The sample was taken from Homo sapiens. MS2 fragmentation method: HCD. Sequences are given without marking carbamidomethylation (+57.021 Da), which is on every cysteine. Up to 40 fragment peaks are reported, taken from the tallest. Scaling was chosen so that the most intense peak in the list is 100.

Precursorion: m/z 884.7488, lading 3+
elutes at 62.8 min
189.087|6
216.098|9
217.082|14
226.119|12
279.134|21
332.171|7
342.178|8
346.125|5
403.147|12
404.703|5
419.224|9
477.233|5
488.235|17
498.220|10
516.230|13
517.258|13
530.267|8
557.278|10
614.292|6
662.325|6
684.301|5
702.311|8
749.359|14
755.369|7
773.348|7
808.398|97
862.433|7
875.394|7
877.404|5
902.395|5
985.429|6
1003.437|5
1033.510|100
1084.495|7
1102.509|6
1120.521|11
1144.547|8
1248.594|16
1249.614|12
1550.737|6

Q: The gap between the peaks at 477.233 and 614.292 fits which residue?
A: The gap comes to 137.059. The residue that fits is histidine (H), residue mass 137.059.

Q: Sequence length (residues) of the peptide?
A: Number of residues: 24.

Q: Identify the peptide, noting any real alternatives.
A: SEEGIWAETVSSQSQPQPPHPTPY (99%)

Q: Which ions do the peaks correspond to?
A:
279.13  y2
477.23  y4
614.29  y5
808.40  y7
404.70  y7(2+)
1033.51  y9
517.26  y9(2+)
1248.59  y11
1550.74  y14
217.08  b2
346.13  b3
403.15  b4
516.23  b5
702.31  b6
773.35  b7
902.40  b8
1003.44  b9
1102.51  b10
1144.55  y10-17
498.22  b5-18
684.30  b6-18
985.43  b9-18
1084.50  b10-18
189.09  a2
488.24  a5
216.10  SQ internal
226.12  QP internal
332.17  PPH internal

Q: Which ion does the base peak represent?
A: That peak, m/z 1033.510, is y9: the last 9 residues (PQPPHPTPY), charge 1+.

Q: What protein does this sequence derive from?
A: Cathepsin W (CTSW, P56202), residues 303 to 326.